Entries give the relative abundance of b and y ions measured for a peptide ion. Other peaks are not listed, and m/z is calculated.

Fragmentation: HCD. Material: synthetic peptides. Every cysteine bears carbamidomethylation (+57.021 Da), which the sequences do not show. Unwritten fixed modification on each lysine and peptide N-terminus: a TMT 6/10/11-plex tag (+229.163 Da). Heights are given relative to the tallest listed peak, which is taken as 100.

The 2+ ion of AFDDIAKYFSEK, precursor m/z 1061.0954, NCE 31
<pre>
301.207:24% <b_1>
376.276:58% <y_1>
448.276:14% <b_2>
505.318:14% <y_2>
563.303:76% <b_3>
592.350:33% <y_3>
610.358:5% <b_7^2>
630.374:10% <y_6^2>
665.892:14% <y_7^2>
678.330:86% <b_4>
691.890:8% <b_8^2>
722.434:94% <y_8^2>
739.419:30% <y_4>
765.424:12% <b_9^2>
779.948:100% <y_9^2>
791.414:22% <b_5>
808.940:6% <b_10^2>
837.461:10% <y_10^2>
862.451:22% <b_6>
873.461:20% <b_11^2>
902.482:46% <y_5>
910.995:22% <y_11^2>
1219.709:39% <b_7>
1259.740:20% <y_6>
1330.777:29% <y_7>
1382.772:18% <b_8>
1443.861:47% <y_8>
1529.840:15% <b_9>
1558.888:38% <y_9>
1616.872:5% <b_10>
1673.915:9% <y_10>
1745.915:17% <b_11>
1820.984:7% <y_11>
</pre>

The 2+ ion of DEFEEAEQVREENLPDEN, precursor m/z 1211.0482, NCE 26
<pre>
345.197:25% <b_1>
474.183:50% <y_4>
750.351:12% <b_4>
879.393:12% <b_5>
974.460:50% <b_14^2>
1080.500:100% <b_16^2>
1145.021:50% <b_17^2>
</pre>

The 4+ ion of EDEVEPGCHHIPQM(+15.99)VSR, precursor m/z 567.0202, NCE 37
<pre>
175.119:4% <y_1>
262.151:3% <y_2>
359.213:3% <b_1>
361.219:4% <y_3>
367.187:17% <y_6^2>
474.240:25% <b_2>
478.896:5% <y_12^3>
492.258:2% <y_8^2>
508.255:3% <y_4>
560.788:3% <y_9^2>
603.282:100% <b_3>
636.313:4% <y_5>
640.803:1% <y_10^2>
641.782:2% <b_9^2>
702.351:60% <b_4>
710.312:5% <b_10^2>
717.840:27% <y_12^2>
733.366:32% <y_6>
766.854:2% <b_11^2>
831.393:20% <b_5>
846.450:5% <y_7>
983.509:4% <y_8>
</pre>

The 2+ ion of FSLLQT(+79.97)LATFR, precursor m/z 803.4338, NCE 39
<pre>
175.119:85% <y_1>
322.187:26% <y_2>
377.239:71% <b_1>
423.235:25% <y_3>
464.271:79% <b_2>
494.272:13% <y_4>
577.355:97% <b_3>
607.356:56% <y_5>
690.439:100% <b_4>
818.497:54% <b_5>
</pre>

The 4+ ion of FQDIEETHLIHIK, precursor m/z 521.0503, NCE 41
<pre>
313.713:9% <y_3^2>
364.236:8% <y_7^3>
370.255:1% <y_4^2>
376.276:56% <y_1>
377.239:22% <b_1>
426.797:2% <y_5^2>
489.360:39% <y_2>
495.327:4% <y_6^2>
505.297:23% <b_2>
545.850:1% <y_7^2>
610.372:1% <y_8^2>
615.304:2% <b_8^2>
620.324:100% <b_3>
626.419:39% <y_3>
674.893:2% <y_9^2>
733.408:8% <b_4>
739.503:21% <y_4>
852.587:6% <y_5>
862.451:5% <b_5>
991.493:4% <b_6>
1092.541:3% <b_7>
</pre>

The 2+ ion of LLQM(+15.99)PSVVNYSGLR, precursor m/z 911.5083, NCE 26
<pre>
175.119:33% <y_1>
343.254:100% <b_1>
432.257:7% <y_4>
456.338:80% <b_2>
584.397:80% <b_3>
595.320:7% <y_5>
709.363:13% <y_6>
731.432:53% <b_4>
808.431:13% <y_7>
907.500:7% <y_8>
1014.586:7% <b_7>
1091.584:80% <y_10>
1113.654:7% <b_8>
1238.620:13% <y_11>
1366.678:13% <y_12>
1479.762:13% <y_13>
</pre>

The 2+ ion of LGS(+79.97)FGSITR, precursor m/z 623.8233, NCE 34
<pre>
175.119:100% <y_1>
276.167:22% <y_2>
343.254:48% <b_1>
389.251:9% <y_3>
400.276:21% <b_2>
476.283:10% <y_4>
533.304:21% <y_5>
680.373:61% <y_6>
771.364:4% <b_5>
</pre>

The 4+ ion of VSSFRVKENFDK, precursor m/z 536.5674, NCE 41
<pre>
329.239:22% <b_1>
376.276:100% <y_1>
403.740:20% <b_5^2>
416.271:18% <b_2>
464.619:15% <b_8^3>
491.303:48% <y_2>
502.633:8% <b_9^3>
503.303:52% <b_3>
589.998:55% <b_11^3>
605.677:21% <y_11^3>
619.861:19% <y_6^2>
638.371:32% <y_3>
650.371:17% <b_4>
669.395:21% <y_7^2>
696.424:5% <b_8^2>
752.414:21% <y_4>
753.446:7% <b_9^2>
881.457:8% <y_5>
884.493:5% <b_11^2>
908.012:15% <y_11^2>
</pre>

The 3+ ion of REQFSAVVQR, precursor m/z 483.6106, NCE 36
<pre>
175.119:64% <y_1>
193.639:8% <b_1^2>
251.161:3% <y_4^2>
258.161:9% <b_2^2>
303.178:13% <y_2>
322.190:12% <b_3^2>
395.724:8% <b_4^2>
402.246:39% <y_3>
439.240:30% <b_5^2>
474.759:93% <b_6^2>
501.314:43% <y_4>
515.314:32% <b_2>
524.293:100% <b_7^2>
572.352:50% <y_5>
573.827:33% <b_8^2>
637.856:23% <b_9^2>
643.372:6% <b_3>
659.383:76% <y_6>
806.452:21% <y_7>
877.473:6% <b_5>
934.510:12% <y_8>
948.510:41% <b_6>
1047.578:26% <b_7>
1063.553:13% <y_9>
1146.647:9% <b_8>
</pre>